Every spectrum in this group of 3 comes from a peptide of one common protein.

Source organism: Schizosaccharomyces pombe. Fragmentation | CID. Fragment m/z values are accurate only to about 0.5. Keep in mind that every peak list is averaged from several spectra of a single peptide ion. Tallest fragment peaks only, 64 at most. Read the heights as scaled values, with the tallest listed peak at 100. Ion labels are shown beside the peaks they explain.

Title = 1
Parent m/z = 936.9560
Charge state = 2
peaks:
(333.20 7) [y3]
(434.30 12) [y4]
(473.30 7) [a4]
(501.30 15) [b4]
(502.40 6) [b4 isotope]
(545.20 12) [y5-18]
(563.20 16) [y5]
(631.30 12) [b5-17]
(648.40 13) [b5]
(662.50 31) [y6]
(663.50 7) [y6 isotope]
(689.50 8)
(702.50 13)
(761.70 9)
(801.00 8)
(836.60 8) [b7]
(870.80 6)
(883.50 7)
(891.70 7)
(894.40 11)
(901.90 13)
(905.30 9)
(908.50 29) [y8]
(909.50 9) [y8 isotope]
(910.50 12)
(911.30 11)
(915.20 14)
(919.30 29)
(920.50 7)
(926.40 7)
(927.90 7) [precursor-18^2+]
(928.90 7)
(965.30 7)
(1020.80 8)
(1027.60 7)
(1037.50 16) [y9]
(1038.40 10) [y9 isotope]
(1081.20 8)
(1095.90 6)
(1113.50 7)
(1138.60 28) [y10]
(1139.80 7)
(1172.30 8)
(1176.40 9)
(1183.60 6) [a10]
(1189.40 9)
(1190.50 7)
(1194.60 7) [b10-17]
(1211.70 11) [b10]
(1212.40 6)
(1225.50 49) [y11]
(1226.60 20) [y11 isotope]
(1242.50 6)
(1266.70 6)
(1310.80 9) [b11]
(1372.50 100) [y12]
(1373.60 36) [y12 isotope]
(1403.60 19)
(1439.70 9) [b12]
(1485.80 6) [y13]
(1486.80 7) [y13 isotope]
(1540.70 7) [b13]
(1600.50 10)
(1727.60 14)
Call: LC[Carbamidomethyl]NIFSTEFVVETADK - near certain

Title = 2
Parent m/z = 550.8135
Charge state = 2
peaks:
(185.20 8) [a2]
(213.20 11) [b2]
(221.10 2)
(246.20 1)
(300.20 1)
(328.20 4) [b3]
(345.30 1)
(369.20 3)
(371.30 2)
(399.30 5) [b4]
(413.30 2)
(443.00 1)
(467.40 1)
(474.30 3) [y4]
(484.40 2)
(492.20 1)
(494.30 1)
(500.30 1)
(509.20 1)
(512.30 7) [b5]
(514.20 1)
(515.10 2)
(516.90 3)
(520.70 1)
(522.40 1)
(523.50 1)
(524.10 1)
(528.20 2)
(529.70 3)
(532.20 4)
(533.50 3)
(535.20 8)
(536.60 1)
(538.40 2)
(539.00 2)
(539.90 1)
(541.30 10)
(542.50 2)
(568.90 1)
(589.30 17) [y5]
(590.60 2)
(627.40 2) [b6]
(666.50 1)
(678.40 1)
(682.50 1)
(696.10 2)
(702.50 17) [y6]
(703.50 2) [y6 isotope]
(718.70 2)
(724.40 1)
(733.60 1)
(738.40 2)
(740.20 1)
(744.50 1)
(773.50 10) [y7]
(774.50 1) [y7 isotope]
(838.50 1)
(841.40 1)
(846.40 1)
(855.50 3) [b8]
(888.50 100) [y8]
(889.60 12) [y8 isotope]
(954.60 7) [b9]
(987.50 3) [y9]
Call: IVDAIDEVVK - near certain

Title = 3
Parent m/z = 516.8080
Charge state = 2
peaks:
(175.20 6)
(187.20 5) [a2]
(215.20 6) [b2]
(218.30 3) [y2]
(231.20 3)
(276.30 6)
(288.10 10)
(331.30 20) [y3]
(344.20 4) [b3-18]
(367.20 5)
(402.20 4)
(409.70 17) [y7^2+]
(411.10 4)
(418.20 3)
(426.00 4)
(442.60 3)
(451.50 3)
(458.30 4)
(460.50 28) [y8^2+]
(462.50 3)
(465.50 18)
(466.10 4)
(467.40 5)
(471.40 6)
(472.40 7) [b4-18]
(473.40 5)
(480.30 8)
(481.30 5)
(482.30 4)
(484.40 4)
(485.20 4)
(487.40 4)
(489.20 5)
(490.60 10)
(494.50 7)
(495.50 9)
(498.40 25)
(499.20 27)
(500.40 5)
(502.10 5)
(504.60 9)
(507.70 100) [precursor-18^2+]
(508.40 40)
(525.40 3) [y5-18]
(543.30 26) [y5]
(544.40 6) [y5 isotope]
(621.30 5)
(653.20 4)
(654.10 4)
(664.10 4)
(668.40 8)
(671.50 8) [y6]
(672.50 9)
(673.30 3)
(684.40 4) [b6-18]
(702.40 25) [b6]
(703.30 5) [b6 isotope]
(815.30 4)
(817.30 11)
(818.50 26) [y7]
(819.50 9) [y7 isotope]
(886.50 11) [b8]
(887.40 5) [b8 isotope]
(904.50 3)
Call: ITFKPDLAK - near certain

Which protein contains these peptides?
DNA topoisomerase 2 (top2, P08096).

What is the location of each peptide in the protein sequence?
LCNIFSTEFVVETADK (214-229), ITFKPDLAK (263-271), IVDAIDEVVK (379-388).

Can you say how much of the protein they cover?
A total of 35 of 1485 residues (2%).